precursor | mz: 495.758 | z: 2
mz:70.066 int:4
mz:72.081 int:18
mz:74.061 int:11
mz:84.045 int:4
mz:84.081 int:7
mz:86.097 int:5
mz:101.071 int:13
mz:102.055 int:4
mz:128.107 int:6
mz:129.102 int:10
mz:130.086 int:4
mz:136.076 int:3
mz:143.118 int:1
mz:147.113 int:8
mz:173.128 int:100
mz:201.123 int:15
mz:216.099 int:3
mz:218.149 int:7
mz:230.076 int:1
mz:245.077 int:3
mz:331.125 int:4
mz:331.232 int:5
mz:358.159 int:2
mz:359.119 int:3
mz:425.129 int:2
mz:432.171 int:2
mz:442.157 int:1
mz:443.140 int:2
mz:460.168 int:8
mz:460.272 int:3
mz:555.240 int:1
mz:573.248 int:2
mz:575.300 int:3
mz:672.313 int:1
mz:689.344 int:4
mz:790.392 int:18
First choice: TVTNDELAK, 99%
Cleavages seen: 7 of 8 | Protein's organism: Glycine max | Stretches of unproven order: T1-V2
Identified fragments:
147.113,y1+
218.149,y2+
331.232,y3+
460.272,y4+
575.300,y5+
689.344,y6+
790.392,y7+
201.123,b2+
129.102,y1-H2O+
130.086,y1-NH3+
672.313,y6-NH3+
74.061,a1+
173.128,a2+
216.099,internal TN
230.076,internal ND
245.077,internal DE
331.125,internal TND
358.159,internal DEL
359.119,internal NDE
460.168,internal TNDE
72.081,imm V
84.045,imm E-H2O
84.081,imm K-NH3
86.097,imm L/I
102.055,imm E

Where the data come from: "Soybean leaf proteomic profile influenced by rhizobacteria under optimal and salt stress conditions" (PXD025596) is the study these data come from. Sample source (organism): Glycine max. Sample details: material: leaf; setting: growth chamber, vermiculite; time: 28 days after planting. Peptides were generated by digestion with trypsin. MS used: Q Exactive HF.